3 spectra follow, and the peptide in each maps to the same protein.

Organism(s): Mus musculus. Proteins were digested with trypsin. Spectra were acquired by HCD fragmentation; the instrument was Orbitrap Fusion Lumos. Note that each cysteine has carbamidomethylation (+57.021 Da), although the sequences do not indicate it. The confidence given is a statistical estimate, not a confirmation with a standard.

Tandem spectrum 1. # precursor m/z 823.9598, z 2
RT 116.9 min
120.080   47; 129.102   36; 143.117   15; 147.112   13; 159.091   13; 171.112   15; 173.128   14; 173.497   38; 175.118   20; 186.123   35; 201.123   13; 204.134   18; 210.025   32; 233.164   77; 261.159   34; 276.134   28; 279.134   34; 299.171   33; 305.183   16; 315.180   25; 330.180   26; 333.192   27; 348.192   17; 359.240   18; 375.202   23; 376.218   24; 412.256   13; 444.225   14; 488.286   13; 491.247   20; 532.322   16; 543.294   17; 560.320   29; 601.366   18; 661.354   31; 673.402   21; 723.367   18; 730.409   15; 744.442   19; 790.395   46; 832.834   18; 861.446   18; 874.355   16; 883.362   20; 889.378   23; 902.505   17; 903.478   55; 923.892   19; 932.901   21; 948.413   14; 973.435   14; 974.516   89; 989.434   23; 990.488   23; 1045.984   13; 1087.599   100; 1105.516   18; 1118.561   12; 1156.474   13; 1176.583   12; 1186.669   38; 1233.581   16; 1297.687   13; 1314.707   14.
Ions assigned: 1087.599: y11, 974.516: y10, 903.478: y9, 120.080: imm(F), 790.395: y8, 1186.669: y12, 129.102: y1-H2O, 186.123: b2, 661.354: y7, 560.320: b5, 276.134: internal-FQ, 333.192: b3, 315.180: b3-H2O, 376.218: y4, 375.202: internal-FQV, 673.402: b6, 491.247: y5, 744.442: b7, 204.134: y2, 543.294: b5-NH3, 305.183: y3, 532.322: a5, 143.117: internal-GL-CO, 171.112: internal-GL, 444.225: b4-NH3, 488.286: internal-FQVI, 1297.687: y13-NH3, 412.256: internal-QVIA, 147.112: y1
Potential peptides:
#1 GKFQVIAIEGLDATGK, 0.99

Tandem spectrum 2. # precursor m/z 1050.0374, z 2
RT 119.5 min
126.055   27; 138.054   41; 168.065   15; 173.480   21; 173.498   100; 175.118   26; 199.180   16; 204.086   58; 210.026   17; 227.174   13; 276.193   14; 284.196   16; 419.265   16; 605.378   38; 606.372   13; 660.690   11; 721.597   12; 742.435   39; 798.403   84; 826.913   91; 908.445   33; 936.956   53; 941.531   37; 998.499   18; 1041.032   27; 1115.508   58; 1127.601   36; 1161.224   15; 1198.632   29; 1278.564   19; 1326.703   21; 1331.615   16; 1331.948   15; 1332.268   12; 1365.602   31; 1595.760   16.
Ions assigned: 826.913: y16++, 798.403: y15++, 936.956: y18++, 742.435: y6, 605.378: y5, 941.531: y8, 1127.601: y10, 908.445: y17++, 1198.632: y11, 1041.032: p-H2O++, 175.118: y1, 1326.703: y12, 199.180: a2, 284.196: b3, 227.174: b2
Potential peptides:
#1 LLGYGPGDQAGEAQHGFLLR, 0.99

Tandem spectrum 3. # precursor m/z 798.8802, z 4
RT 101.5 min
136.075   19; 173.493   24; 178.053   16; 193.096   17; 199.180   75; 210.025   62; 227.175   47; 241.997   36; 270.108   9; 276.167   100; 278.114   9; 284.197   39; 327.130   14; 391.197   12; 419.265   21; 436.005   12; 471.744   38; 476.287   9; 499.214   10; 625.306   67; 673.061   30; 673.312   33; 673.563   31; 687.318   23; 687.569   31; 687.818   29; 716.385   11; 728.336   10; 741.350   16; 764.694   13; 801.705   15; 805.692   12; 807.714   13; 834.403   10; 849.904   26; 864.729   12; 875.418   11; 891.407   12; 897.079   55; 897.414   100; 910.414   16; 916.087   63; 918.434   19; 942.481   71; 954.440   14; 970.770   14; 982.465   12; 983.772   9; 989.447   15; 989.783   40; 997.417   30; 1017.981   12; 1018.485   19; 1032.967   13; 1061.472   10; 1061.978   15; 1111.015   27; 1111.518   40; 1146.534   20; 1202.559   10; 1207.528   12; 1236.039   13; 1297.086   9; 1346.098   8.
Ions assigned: 276.167: y2, 897.414: y24+++ isotope, 199.180: a2, 625.306: y5, 916.087: y25+++, 897.079: y24+++, 227.175: b2, 989.783: y27+++ isotope, 1111.518: y19++ isotope, 284.197: b3, 997.417: y8, 1111.015: y19++, 849.904: b17++, 1146.534: y20++, 1018.485: y17++ isotope, 136.075: imm(Y), 918.434: y15++, 989.447: y27+++, 327.130: internal-GPGD, 764.694: y20+++, 982.465: y16++, 1017.981: y17++, 864.729: y23+++, 391.197: y3, 499.214: y8++, 278.114: internal-GYG, 270.108: internal-PGD
Potential peptides:
#1 LLGYGPGDQAGEAQHGFLLRDPCDHPDTR, 0.99

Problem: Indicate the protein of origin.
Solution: UMP-CMP kinase 2, mitochondrial (Cmpk2, Q3U5Q7).

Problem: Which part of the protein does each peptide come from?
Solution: LLGYGPGDQAGEAQHGFLLR (115-134), LLGYGPGDQAGEAQHGFLLRDPCDHPDTR (115-143), GKFQVIAIEGLDATGK (250-265).

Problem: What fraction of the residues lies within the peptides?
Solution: 45 of 447 residues; coverage 10%.